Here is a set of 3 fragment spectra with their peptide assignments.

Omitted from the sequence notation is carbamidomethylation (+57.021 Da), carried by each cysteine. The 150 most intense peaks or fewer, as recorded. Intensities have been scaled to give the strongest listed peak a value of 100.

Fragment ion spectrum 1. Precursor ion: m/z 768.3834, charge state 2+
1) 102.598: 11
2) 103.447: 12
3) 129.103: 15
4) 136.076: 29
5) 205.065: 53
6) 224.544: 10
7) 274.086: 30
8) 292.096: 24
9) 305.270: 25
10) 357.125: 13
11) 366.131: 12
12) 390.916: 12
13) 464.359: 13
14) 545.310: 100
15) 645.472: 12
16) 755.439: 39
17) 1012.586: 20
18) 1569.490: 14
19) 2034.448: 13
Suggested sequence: M[+15.9949]GSMTSGLPLPPGFK
Reliability: very likely
Error: -0.1 ppm
Explained intensity: 62%
Peak labels:
| m/z | ion |
|---|---|
| 545.310 | y5 |
| 205.065 | b2 |
| 755.439 | y7 |
| 274.086 | b3-H2O |
| 292.096 | b3 |
| 1012.586 | y10 |
| 129.103 | y1-H2O |

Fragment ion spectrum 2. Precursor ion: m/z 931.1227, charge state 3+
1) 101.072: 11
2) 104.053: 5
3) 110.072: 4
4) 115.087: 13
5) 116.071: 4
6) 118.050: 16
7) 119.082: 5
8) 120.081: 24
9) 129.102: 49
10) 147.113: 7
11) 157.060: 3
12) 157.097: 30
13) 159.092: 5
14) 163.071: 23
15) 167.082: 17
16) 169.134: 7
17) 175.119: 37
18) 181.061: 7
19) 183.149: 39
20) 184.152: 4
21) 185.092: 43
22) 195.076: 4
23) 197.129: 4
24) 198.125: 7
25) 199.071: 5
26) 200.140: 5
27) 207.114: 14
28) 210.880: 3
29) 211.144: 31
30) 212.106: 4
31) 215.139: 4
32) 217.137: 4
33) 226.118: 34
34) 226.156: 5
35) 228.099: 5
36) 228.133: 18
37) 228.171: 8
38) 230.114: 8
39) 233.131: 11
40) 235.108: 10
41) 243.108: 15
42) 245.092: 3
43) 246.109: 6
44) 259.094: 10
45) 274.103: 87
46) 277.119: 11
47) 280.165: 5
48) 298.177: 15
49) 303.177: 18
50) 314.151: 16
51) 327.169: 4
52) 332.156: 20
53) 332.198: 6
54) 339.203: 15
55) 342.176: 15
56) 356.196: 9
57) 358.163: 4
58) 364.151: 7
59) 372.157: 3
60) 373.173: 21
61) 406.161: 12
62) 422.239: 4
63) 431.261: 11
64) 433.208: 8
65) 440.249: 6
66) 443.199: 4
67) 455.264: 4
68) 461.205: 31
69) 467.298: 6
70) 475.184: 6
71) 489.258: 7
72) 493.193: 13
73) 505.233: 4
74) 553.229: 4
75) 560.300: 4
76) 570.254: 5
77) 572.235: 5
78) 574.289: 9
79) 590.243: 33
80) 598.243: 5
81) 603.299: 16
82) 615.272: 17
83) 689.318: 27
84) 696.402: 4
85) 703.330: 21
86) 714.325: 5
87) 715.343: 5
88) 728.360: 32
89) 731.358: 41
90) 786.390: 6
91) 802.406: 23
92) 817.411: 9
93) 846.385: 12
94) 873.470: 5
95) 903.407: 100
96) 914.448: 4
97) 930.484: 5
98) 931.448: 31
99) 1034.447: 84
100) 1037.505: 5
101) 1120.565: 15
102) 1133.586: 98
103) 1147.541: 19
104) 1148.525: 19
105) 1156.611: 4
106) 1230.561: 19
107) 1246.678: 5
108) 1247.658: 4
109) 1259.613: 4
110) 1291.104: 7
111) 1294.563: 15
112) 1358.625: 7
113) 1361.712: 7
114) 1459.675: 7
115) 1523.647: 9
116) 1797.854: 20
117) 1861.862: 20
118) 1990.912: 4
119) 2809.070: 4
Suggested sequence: IPSFEEVKPQLTQM[+15.9949]LMGDQNWQR
Reliability: near certain
Error: -0.2 ppm
Explained intensity: 44%
Peak labels:
| m/z | ion |
|---|---|
| 903.407 | y7 |
| 1034.447 | y8 |
| 731.358 | y5 |
| 183.149 | a2 |
| 175.119 | y1 |
| 590.243 | PSFEE internal |
| 211.144 | b2 |
| 461.205 | PSFE internal |
| 689.318 | PSFEEV internal |
| 120.081 | imm. F |
| 802.406 | b7 |
| 703.330 | b6 |
| 1861.862 | y15 |
| 1230.561 | y10-CH4SO |
| 1147.541 | y9 |
| 303.177 | y2 |
| 603.299 | y4 |
| 298.177 | b3 |
| 339.203 | PQL internal |
| 1294.563 | y10 |
| 493.193 | SFEE internal |
| 846.385 | y6 |
| 406.161 | FEE internal |
| 101.072 | imm. Q |
| 574.289 | b5 |
| 1358.625 | y11-CH4SO |
| 364.151 | SFE internal |
| 1459.675 | y12-CH4SO |
| 1291.104 | y21++ |
| 489.258 | y3 |
| 467.298 | KPQL internal |
| 440.249 | PQLT internal |
| 715.343 | PQLTQM[+15.9949] internal |
| 280.165 | b3-H2O |
| 159.092 | imm. W |
| 104.053 | imm. M |
| 714.325 | y5-NH3 |
| 184.152 | a2 isotope |
| 358.163 | EEV internal |
| 443.199 | y7-H2O++ |
| 505.233 | FEEV internal |

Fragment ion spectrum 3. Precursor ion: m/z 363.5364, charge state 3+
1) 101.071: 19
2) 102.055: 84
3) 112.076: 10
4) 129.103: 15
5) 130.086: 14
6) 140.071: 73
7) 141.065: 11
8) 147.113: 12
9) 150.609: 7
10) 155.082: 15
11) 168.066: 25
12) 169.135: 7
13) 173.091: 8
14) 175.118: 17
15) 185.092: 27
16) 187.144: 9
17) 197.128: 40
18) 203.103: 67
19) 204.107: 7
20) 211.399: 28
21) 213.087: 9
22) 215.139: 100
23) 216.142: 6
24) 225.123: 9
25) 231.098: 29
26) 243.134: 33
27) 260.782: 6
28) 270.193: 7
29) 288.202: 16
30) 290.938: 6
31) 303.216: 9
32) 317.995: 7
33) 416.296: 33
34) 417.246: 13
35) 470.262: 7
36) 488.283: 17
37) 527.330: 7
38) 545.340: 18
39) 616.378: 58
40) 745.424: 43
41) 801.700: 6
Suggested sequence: TELEAELRK
Reliability: near certain
Error: +0.0 ppm
Explained intensity: 44%
Peak labels:
| m/z | ion |
|---|---|
| 102.055 | imm. E |
| 203.103 | a2 |
| 616.378 | y5 |
| 745.424 | y6 |
| 416.296 | y3 |
| 231.098 | b2 |
| 545.340 | y4 |
| 129.103 | y1-H2O |
| 130.086 | y1-NH3 |
| 147.113 | y1 |
| 213.087 | b2-H2O |
| 303.216 | y2 |
| 204.107 | a2 isotope |
| 527.330 | y4-H2O |

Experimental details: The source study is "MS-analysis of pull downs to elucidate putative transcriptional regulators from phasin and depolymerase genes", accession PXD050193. Sample from Cupriavidus necator H16. Biotinylated promoter DNA on streptavidin magnetic beads pulled down proteins from French-press lysates. Eluates were separated by SDS-PAGE, then in-gel reduced, alkylated and trypsin-digested, and desalted on C18 StageTips. Analysis used a 50 cm C18 nanoLC column on a Q Exactive HF, DDA top10 HCD. Cleavage enzyme: trypsin. The mass spectrometer used for acquisition was Q Exactive HF. These are deconvoluted peaks, so an ion of higher charge, the precursor included, can appear at its 1+ m/z.